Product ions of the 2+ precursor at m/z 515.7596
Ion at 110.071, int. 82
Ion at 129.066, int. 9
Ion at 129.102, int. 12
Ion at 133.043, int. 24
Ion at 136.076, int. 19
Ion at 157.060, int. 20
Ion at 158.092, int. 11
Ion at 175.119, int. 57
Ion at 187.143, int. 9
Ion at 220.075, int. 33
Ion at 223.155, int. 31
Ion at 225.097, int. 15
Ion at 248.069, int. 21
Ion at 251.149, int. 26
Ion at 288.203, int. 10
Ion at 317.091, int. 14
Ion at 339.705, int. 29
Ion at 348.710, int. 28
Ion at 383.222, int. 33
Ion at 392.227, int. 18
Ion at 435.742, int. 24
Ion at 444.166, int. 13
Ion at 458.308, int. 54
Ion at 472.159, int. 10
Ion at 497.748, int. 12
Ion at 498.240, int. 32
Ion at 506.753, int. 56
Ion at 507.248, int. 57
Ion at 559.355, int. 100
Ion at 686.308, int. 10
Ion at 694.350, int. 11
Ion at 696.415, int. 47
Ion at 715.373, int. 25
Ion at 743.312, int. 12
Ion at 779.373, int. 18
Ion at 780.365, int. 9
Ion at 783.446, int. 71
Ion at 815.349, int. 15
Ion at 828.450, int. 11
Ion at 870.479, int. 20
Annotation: 110.071 (H immonium) | 133.043 (a1) | 158.092 (y1-NH3) | 175.119 (y1) | 220.075 (a2) | 225.097 (internal-SH) | 248.069 (b2) | 288.203 (y2) | 317.091 (b3-H2O) | 339.705 (y6-H2O++) | 348.710 (y6++) | 383.222 (y7-H2O++) | 392.227 (y7++) | 435.742 (y8++) | 444.166 (a4) | 458.308 (y4) | 472.159 (b4) | 506.753 (precursor-H2O++) | 507.248 (precursor-NH3++) | 559.355 (y5) | 696.415 (y6) | 743.312 (b7) | 783.446 (y7) | 870.479 (y8)
Candidate: C[Carbamidomethyl]SSHTGLIR [99%]
Modifications: carbamidomethylation on C1
Explained intensity: 76%
Neutral mass: 1029.505 Da
Specificity: one end was not made by the enzyme
Residues whose order the peaks leave open: G6-L7

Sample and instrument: Digest: trypsin. Spectra were acquired by HCD fragmentation.